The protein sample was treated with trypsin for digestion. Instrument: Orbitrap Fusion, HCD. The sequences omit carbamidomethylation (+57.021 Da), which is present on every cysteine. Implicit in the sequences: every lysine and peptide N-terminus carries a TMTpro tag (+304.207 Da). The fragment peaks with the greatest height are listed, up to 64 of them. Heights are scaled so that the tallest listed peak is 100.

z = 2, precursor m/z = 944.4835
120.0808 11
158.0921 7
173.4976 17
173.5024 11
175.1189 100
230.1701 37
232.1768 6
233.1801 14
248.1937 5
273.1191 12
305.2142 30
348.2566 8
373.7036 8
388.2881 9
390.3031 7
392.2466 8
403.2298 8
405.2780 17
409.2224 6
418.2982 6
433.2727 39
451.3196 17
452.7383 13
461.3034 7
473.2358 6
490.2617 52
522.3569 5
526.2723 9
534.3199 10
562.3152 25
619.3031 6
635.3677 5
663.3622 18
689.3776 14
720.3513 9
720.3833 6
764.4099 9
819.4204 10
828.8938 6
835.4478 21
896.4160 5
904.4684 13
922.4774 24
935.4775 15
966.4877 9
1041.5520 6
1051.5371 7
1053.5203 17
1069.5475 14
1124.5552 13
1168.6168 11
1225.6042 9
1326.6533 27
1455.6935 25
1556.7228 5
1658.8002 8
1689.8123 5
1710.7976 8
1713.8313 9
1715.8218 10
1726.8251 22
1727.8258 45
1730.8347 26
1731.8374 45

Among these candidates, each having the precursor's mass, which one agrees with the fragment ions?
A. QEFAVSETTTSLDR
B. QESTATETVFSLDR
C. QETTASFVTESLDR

Result: C, QETTASFVTESLDR. Matching the b and y ions to the spectrum gives 8 for A, 11 for B and 20 for C.

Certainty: 99%
Explained peaks: 120.08 = imm. F, 158.09 = y1-NH3, 175.12 = y1, 273.12 = y2-NH3, 305.21 = cleaved tag, 403.23 = y3, 405.28 = a1, 433.27 = b1, 473.24 = y4-NH3, 490.26 = y4, 534.32 = a2, 562.32 = b2, 619.30 = y5, 635.37 = a3, 663.36 = b3, 720.35 = y6, 764.41 = b4, 819.42 = y7, 835.45 = b5, 904.47 = b6-H2O, 922.48 = b6, 935.48 = precursor-H2O^2+, 966.49 = y8, 1041.55 = a7, 1051.54 = b7-H2O, 1053.52 = y9, 1069.55 = b7, 1124.56 = y10, 1168.62 = b8, 1225.60 = y11, 1326.65 = y12, 1455.69 = y13